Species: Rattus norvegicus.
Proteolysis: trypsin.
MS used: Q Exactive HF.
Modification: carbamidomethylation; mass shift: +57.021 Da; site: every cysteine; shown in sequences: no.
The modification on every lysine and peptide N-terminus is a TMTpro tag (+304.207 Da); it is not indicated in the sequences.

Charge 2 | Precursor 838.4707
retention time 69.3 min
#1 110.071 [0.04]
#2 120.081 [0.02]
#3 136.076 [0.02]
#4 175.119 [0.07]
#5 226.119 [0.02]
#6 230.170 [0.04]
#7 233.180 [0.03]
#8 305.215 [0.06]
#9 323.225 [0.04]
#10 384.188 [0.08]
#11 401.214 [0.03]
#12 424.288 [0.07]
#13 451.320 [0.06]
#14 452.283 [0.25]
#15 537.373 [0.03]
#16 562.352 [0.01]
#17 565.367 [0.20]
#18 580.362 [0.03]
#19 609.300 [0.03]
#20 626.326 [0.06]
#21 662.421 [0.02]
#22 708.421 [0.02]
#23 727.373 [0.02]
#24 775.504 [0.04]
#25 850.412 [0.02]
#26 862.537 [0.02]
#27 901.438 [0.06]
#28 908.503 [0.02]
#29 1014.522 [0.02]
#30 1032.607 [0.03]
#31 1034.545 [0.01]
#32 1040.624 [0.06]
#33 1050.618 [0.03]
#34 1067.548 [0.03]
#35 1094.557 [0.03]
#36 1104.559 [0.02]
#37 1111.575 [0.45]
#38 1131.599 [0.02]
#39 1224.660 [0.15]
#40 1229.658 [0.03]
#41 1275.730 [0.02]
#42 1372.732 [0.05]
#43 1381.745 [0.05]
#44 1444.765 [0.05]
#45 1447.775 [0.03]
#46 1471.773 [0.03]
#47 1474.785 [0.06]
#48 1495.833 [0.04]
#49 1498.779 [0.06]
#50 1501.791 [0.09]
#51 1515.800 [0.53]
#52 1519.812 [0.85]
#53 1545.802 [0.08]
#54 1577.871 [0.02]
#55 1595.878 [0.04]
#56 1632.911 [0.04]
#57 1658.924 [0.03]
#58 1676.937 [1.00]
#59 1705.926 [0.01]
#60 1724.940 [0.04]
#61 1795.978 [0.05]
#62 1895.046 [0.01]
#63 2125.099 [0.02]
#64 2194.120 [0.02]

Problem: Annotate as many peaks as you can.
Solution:
y1 +R: 175.12
y3 +PE: 401.21
y5 +PQ: 626.33
y6 +T: 727.37
y8 +SS: 901.44
y9 +I: 1014.52
y10 +P: 1111.58
y11 +L: 1224.66
b1 +F: 452.28
b2 +L: 565.37
b3 +P: 662.42
b4 +I: 775.50
b5 +S: 862.54
b7 +ST: 1050.62
b9 +PQ: 1275.73
y3-NH3: 384.19
y5-NH3: 609.30
y10-NH3: 1094.56
b7-H2O: 1032.61
a1: 424.29
a2: 537.37
F immonium: 120.08
intact tag: 305.22

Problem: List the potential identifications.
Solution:
  FLPISSTPQPER	0.99

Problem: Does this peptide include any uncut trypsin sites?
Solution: Missed sites: 0.

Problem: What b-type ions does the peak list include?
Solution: b1, b2, b3, b4, b5, b7 and b9.

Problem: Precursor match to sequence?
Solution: Referenced to the computed m/z of 838.4706, the error is +0.2 ppm.